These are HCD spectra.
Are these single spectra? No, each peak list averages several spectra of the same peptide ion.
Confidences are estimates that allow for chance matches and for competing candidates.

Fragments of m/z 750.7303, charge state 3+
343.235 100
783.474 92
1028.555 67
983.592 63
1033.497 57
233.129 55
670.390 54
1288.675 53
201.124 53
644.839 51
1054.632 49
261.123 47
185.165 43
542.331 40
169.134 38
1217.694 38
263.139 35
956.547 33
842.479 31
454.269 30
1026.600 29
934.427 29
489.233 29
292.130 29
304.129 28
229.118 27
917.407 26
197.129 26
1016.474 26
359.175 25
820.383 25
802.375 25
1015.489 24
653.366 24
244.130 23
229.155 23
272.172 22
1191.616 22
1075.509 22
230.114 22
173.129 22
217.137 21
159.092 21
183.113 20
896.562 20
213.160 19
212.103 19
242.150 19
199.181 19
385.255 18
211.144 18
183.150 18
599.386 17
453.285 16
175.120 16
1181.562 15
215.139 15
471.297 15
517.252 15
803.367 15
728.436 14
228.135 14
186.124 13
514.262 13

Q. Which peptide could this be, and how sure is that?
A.
1. EVYQSNVNVYASLLQAQPVK - 0.99

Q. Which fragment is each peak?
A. 169.134: internal PV-CO; 197.129: internal PV; 201.124: a2; 229.118: b2; 229.155: y2-NH3; 242.150: internal LQ; 263.139: internal VY; 292.130: internal YQ; 343.235: y3; 453.285: y4-H2O; 454.269: y4-NH3; 471.297: y4; 542.331: y5; 653.366: y6-NH3; 670.390: y6; 783.474: y7; 802.375: b7-H2O; 803.367: b7-NH3; 820.383: b7; 896.562: y8; 917.407: b8-NH3; 934.427: b8; 983.592: y9; 1015.489: b9-H2O; 1016.474: b9-NH3; 1033.497: b9; 1054.632: y10; 1217.694: y11